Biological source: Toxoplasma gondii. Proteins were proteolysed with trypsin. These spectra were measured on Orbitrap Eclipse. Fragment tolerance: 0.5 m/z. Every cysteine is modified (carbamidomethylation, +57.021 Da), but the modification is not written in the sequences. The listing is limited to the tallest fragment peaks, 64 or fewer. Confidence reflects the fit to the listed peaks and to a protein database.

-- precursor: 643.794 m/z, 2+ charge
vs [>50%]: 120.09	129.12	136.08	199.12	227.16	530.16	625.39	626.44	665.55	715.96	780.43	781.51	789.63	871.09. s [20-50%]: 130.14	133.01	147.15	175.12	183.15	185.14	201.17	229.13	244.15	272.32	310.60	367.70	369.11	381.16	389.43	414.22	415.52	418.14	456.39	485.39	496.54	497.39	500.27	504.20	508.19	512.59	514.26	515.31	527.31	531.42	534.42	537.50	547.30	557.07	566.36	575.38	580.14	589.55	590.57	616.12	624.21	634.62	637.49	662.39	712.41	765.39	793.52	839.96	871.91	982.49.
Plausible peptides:
#1 VNANGEMDSPPR (0.75)
Labelled peaks: 175.12 y1, 272.32 y2, 369.11 y3, 456.39 y4 or b5, 634.62 prec-H2O^2+